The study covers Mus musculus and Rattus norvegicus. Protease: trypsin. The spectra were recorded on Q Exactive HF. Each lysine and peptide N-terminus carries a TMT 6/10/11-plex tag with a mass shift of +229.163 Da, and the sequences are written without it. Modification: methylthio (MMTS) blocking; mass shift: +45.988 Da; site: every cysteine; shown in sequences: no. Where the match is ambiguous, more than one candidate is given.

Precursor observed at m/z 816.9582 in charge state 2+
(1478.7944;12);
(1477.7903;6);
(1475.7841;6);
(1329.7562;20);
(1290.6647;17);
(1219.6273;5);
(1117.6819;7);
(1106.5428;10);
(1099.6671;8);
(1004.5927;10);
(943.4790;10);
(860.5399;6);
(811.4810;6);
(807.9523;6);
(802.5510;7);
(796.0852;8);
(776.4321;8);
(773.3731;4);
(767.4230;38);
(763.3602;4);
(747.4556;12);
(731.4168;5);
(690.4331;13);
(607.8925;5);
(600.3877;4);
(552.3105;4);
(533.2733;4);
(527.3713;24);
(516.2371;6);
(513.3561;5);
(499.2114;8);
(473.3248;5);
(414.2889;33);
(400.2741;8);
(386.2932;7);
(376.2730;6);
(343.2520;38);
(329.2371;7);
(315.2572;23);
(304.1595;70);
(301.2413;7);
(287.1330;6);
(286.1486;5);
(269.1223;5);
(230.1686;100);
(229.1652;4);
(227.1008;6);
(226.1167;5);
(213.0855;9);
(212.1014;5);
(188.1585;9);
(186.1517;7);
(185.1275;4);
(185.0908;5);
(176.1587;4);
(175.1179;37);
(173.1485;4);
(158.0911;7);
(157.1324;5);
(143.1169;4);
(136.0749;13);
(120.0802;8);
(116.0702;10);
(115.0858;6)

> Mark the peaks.
| m/z | ion |
|---|---|
| 175.1179 | y1 |
| 304.1595 | y2 |
| 516.2371 | y4 |
| 773.3731 | y7 |
| 943.4790 | y9 |
| 1106.5428 | y10 |
| 1219.6273 | y11 |
| 1290.6647 | y12 |
| 343.2520 | b1 |
| 414.2889 | b2 |
| 527.3713 | b3 |
| 690.4331 | b4 |
| 747.4556 | b5 |
| 860.5399 | b6 |
| 1004.5927 | b8 |
| 1117.6819 | b9 |
| 1329.7562 | b11 |
| 158.0911 | y1-NH3 |
| 286.1486 | y2-H2O |
| 287.1330 | y2-NH3 |
| 499.2114 | y4-NH3 |
| 1099.6671 | b9-H2O |
| 315.2572 | a1 |
| 386.2932 | a2 |
| 807.9523 | p-H2O++ |
| 157.1324 | internal AL-CO |
| 185.0908 | internal PD-CO |
| 185.1275 | internal AL |
| 213.0855 | internal PD |
| 136.0749 | immonium Y |
| 230.1686 | tag ion |

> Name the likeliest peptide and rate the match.
1) LALYGLGSIPDER, 99%

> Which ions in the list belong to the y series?
y1, y2, y4, y7, y9, y10, y11 and y12.

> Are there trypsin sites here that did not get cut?
No missed cleavages.